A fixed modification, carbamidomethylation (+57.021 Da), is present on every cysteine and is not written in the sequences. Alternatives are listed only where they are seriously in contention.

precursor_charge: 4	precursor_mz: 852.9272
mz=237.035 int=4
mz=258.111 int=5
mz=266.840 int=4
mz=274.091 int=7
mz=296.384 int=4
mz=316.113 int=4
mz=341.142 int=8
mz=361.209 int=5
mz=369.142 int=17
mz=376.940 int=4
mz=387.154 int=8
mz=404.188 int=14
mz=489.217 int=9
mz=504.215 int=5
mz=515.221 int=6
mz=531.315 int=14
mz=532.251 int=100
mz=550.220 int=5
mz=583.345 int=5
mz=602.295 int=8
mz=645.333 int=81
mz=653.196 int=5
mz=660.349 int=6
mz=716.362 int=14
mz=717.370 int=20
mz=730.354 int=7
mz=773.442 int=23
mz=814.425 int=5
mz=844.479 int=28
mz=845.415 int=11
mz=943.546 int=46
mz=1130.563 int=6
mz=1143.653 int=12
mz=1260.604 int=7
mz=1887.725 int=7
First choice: LM(+15.99)NNLQSQCTSNINSITQMASIVALEGLVDK, probability 90%
Mods: oxidation on M2 | Theoretical neutral mass: 3407.6735 Da | Share of listed intensity explained: 31% | Backbone bonds with an ion: 10 of 30 | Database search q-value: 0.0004 | Measured neutral mass: 3407.680 Da | Order not shown by the fragments: L1-N4, S7-A20, S21-I22, G27-L28, V29-K31
Ions assigned:
mz,ion
943.546,y9
844.479,y8
773.442,y7
531.315,y5
1143.653,y11
489.217,b4
602.295,b5
730.354,b6
660.349,y6
361.209,y3

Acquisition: Experimental condition: organism: Helicobacter pylori. Digested with trypsin.